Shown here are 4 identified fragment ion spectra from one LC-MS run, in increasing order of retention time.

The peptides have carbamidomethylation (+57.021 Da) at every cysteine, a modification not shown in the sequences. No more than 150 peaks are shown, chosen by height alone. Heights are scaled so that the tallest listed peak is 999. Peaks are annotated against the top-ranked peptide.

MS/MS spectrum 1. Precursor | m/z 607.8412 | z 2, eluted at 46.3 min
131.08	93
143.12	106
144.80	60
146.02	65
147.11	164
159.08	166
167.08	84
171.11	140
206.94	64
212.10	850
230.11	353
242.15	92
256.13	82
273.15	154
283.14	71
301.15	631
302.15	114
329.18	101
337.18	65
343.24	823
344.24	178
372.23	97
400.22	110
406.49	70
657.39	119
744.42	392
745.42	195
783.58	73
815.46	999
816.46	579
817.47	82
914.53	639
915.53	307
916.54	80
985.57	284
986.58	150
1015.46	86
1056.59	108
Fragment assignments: 147.11 y1, 343.24 y3, 657.39 y6, 744.42 y7, 815.46 y8, 914.53 y9, 985.57 y10, 159.08 b2, 230.11 b3, 301.15 b4, 400.22 b5, 212.10 b3-H2O, 283.14 b4-H2O, 131.08 a2, 273.15 a4, 372.23 a5, 143.12 int AV-CO, 171.11 int AV, 242.15 int AAV, 329.18 int SAAV, 302.15 b4 M+1, 344.24 y3 M+1, 745.42 y7 M+1, 816.46 y8 M+1, 817.47 y8 M+2, 915.53 y9 M+1, 916.54 y9 M+2
Best hit: ASAAVASNSLPVK
Posterior probability: 99%
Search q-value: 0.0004; Organism: Hypsibius exemplaris; Measured neutral mass: 1213.668 Da

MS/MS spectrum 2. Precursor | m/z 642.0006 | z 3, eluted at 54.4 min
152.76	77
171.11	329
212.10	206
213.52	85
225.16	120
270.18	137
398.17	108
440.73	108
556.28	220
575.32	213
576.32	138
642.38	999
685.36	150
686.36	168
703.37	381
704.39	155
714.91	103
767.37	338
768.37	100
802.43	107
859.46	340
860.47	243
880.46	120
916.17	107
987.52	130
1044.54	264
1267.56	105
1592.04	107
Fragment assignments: 575.32 y6, 703.37 y7, 802.43 y8, 859.46 y9, 987.52 y10, 1044.54 y11, 171.11 b2, 270.18 b3, 556.28 b6, 767.37 b8, 880.46 b9, 685.36 y7-H2O, 212.10 int PN, 576.32 y6 M+1, 768.37 b8 M+1, 860.47 y9 M+1
Best hit: VAVNGDPNLGQGVQTNAAAK
Posterior probability: 99%
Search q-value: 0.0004; Organism: Hypsibius exemplaris; Measured neutral mass: 1922.980 Da

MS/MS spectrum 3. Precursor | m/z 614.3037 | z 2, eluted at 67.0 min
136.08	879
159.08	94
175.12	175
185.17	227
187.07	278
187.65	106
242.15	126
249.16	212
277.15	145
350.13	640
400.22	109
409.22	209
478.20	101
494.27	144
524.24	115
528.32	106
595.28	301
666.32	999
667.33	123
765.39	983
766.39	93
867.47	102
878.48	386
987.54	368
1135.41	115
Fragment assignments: 175.12 y1, 409.22 y3, 524.24 y4, 595.28 y5, 666.32 y6, 765.39 y7, 878.48 y8, 187.07 b2, 350.13 b3, 159.08 a2, 242.15 int VAA, 249.16 int YL-CO, 277.15 int YL, 136.08 immonium Y, 667.33 y6 M+1, 766.39 y7 M+1
Best hit: GEYLVAADAYR
Posterior probability: 99%
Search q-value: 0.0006; Organism: Hypsibius exemplaris; Measured neutral mass: 1226.593 Da

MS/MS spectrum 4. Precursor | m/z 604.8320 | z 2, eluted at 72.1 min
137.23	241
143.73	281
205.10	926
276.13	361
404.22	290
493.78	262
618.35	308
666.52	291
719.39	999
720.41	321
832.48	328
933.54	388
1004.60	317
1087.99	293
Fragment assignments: 404.22 y4, 618.35 y6, 719.39 y7, 832.48 y8, 933.54 y9, 205.10 b2, 276.13 b3, 493.78 y10-H2O^2
Best hit: FGATLTTLAGEK
Posterior probability: 99%
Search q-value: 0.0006; Organism: Hypsibius exemplaris; Measured neutral mass: 1207.649 Da

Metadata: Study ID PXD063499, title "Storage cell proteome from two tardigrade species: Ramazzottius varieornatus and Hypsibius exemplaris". The study covers Ramazzottius varieornatus and Hypsibius exemplaris. Digestion was done with trypsin. Measured on Orbitrap Exploris 480 (HCD).